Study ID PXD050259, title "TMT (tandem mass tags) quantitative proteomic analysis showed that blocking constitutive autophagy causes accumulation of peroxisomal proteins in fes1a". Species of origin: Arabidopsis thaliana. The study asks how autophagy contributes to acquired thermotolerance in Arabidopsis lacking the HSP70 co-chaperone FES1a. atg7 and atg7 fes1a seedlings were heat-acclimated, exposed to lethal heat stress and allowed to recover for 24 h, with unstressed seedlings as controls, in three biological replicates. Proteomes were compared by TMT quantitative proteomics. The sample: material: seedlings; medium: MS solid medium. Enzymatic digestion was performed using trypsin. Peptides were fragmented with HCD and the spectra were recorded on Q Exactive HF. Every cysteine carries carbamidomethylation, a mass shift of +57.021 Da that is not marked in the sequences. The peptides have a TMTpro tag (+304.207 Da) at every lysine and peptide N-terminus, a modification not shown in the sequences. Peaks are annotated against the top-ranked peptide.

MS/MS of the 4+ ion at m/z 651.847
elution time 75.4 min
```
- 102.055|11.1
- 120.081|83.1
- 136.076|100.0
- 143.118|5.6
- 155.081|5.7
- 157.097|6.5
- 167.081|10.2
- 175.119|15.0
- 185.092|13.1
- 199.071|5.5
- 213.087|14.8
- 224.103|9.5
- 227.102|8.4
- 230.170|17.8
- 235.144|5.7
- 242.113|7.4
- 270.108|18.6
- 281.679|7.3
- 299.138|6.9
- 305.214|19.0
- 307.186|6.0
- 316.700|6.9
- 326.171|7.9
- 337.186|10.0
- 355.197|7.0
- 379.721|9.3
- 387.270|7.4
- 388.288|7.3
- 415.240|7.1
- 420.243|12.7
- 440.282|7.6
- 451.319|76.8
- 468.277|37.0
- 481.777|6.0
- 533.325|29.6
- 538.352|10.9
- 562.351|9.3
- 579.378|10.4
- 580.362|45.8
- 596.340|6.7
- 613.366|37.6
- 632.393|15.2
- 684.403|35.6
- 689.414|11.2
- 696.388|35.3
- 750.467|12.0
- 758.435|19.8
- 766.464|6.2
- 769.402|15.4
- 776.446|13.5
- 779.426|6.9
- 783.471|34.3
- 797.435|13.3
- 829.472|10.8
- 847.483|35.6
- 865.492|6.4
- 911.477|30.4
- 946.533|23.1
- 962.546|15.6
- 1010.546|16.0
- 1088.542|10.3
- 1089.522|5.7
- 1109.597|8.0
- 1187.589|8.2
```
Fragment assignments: 102.055 E immonium, 120.081 F immonium, 136.076 Y immonium, 155.081 internal GP, 157.097 internal PS-28, 167.081 internal PS-18, 185.092 internal PS, 213.087 internal PD, 224.103 internal GPS-18, 242.113 internal GPS, 270.108 internal PDG, 281.679 y2-18^2+, 305.214 tag ion, 355.197 internal GPSL, 440.282 a1, 451.319 y1, 468.277 b1, 481.777 y6^2+, 562.351 y2-18, 580.362 y2, 696.388 b3, 750.467 y4, 779.426 b4-18, 797.435 b4, 847.483 y5-18, 865.492 y5, 911.477 b5, 962.546 y6, 1187.589 b7
Proposed sequence: YIDTNFEGPSLTPDGLEK (secure)
Mods: only the fixed ones | Molecular formula: C105[13C]14H184N22[15N]4O38 | Share of listed intensity explained: 59% | Cleavages seen: 10 of 17 | Precursor neutral mass: 2603.359 Da